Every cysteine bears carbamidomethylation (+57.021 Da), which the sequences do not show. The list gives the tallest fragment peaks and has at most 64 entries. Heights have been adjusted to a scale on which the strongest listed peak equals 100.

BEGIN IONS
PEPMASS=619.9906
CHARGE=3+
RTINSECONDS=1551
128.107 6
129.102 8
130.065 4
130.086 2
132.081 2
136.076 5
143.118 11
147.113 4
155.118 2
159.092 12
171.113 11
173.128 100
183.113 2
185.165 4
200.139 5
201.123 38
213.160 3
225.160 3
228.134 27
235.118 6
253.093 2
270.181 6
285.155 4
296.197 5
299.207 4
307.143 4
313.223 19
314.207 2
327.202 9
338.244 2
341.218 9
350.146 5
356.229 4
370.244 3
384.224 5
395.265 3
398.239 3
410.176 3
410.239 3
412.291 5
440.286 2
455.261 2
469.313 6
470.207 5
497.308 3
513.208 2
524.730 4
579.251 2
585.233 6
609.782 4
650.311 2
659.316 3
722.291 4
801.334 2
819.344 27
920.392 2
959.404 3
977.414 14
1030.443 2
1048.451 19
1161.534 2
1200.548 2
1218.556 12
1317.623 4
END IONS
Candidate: TVLGGIVGIAGTPHDYCK
Match confidence: 99%
Molecular formula: C82H132N22O25S
Monoisotopic mass: 1856.9455 Da
Precursor error: +2.4 ppm
Cleavages seen: 14 of 17
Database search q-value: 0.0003
Order not fixed by the main ion series: T1-V2, G4-I6
Labelled peaks:
- 129.102: y1-18
- 130.086: y1-17
- 136.076: immonium Y
- 143.118: int LG-28
- 147.113: y1
- 171.113: int LG
- 173.128: a2
- 183.113: b2-18
- 185.165: int VL-28
- 201.123: b2
- 213.160: int VL
- 228.134: int LGG
- 235.118: int PH
- 253.093: int HD
- 270.181: int VLG
- 296.197: b3-18
- 307.143: y2
- 314.207: b3
- 327.202: int VLGG
- 341.218: int LGGI
- 350.146: int PHD
- 410.176: y6^2
- 410.239: b5-18
- 470.207: y3
- 513.208: int PHDY
- 524.730: y9^2
- 585.233: y4
- 609.782: y11^2
- 650.311: y12-18^2
- 659.316: y12^2
- 722.291: y5
- 801.334: y6-18
- 819.344: y6
- 920.392: y7
- 959.404: y8-18
- 977.414: y8
- 1030.443: y9-18
- 1048.451: y9
- 1161.534: y10
- 1200.548: y11-18
- 1218.556: y11
- 1317.623: y12

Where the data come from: Cleaved with trypsin. Fragmentation was carried out by HCD, with Q Exactive as the instrument.